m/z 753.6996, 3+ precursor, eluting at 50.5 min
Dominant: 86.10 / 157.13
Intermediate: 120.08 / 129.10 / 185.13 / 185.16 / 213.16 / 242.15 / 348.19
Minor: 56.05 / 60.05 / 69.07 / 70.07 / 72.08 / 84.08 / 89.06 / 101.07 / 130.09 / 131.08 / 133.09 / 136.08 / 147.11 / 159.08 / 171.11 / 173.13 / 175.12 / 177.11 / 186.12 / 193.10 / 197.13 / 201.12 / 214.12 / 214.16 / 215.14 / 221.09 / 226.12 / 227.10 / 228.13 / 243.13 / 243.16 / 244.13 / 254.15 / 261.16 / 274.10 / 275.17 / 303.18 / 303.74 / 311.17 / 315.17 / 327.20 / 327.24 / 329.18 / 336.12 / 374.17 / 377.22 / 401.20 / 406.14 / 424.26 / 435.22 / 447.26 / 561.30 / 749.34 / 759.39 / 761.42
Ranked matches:
* AIGYDKPEFGFSADSINVSNK | 0.90
Modified residues: none; Formula: C101H151N25O34; Calculated mass: 2258.0855 Da; Precursor error: -3.8 ppm; Intensity explained: 79%; Bond coverage: 7 of 20; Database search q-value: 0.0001; From protein: S-adenosylmethionine synthase (metK, A0ABN9YW27); Taxon: Fructobacillus tropaeoli; Observed mass: 2258.077 Da; Order taken from the database: A1-I2, Y4-I16
Peak annotations: 147.11 [y1]; 261.16 [y2]; 131.08 [y2++]; 348.19 [y3]; 447.26 [y4]; 561.30 [y5]; 185.13 [b2]; 242.15 [b3]; 129.10 [y1-H2O]; 130.09 [y1-NH3]; 244.13 [y2-NH3]; 329.18 [y6-NH3++]; 749.34 [y14-NH3++]; 157.13 [a2]; 214.16 [a3]; 159.08 [int SA]; 171.11 [int IG]; 173.13 [int SI-CO]; 186.12 [int NV-CO]; 193.10 [int GY-CO]; 201.12 [int SI]; 214.12 [int NV]; 221.09 [int GY]; 227.10 [int PE]; 228.13 [int IN]; 315.17 [int SIN]; 327.20 [int INV]; 336.12 [int GYD]; 374.17 [int PEF]; 60.05 [immonium S]; 70.07 [immonium P]; 72.08 [immonium V]; 84.08 [immonium K-NH3]; 86.10 [immonium L/I]; 120.08 [immonium F]; 136.08 [immonium Y]

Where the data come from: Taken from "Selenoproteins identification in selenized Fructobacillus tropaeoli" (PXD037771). Taxon: Fructobacillus tropaeoli. Experimental condition: strain: CRL 2034; material: cell-free extract; medium: MRSf; time: 24 h growth; extract: size-exclusion chromatography selenium peak fraction, trypsin digest. Digestion of the proteins employed trypsin. Instrument: Q Exactive HF, HCD.